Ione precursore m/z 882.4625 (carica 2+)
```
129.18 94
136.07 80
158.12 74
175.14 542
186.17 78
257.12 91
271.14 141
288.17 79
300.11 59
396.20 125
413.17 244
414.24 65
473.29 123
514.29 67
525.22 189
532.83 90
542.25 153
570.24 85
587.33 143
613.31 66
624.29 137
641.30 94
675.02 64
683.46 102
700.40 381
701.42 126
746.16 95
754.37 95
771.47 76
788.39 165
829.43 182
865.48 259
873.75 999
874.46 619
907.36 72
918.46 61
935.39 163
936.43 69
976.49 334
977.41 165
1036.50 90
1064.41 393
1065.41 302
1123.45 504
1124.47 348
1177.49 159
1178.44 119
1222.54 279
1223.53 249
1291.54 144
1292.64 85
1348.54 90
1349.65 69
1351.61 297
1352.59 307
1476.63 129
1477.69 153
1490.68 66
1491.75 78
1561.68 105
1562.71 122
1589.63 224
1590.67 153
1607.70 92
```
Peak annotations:
y1 +R 175.14
y2 +L 288.17
y4 +GQ 473.29
y5 +N 587.33
y6 +L 700.40
y7 +E 829.43
y8 +F 976.49
y9 +F 1123.45
y10 +V 1222.54
y11 +E 1351.61
y12++ +R 754.37
b3 +AGQ 257.12
b4 +R 413.17
b5 +E 542.25
b6 +V 641.30
b7 +F 788.39
b8 +F 935.39
b9 +E 1064.41
b9++ 532.83
b10 +L 1177.49
b11 +N 1291.54
b12 +G 1348.54
b12++ 675.02
b13 +Q 1476.63
b14 +L 1589.63
y1-NH3 158.12
y2-NH3 271.14
y5-NH3 570.24
y12-NH3 1490.68
b4-NH3 396.20
b5-NH3 525.22
b6-NH3 624.29
b7-NH3 771.47
b8-NH3 918.46
a5 514.29
a6 613.31
a8 907.36
a9 1036.50
prec-H2O++ 873.75
b4 isotope 414.24
y6 isotope 701.42
b8 isotope 936.43
y8 isotope 977.41
b9 isotope 1065.41
y9 isotope 1124.47
b10 isotope 1178.44
y10 isotope 1223.53
b11 isotope 1292.64
b12 isotope 1349.65
y11 isotope 1352.59
b14 isotope 1590.67
Peptide candidates:
1. AGQREVFFELNGQLR | confident, 99%
Mods: none
Elemental formula: C78H122N24O23
Theoretical neutral mass: 1762.9115 Da
Precursor error: -0.6 ppm
Bond coverage: 12 of 14
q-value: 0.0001
Measured neutral mass: 1762.910 Da

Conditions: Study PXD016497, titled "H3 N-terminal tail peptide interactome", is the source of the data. The sample comes from Xenopus laevis. Recorded for this sample: material: egg extract; extract: biotinylated H3.3 N-terminal tail peptide pull-down, streptavidin beads. For digestion, trypsin was used. Setup: Orbitrap Fusion, HCD. The fragment scans are low resolution (about ±0.5 m/z).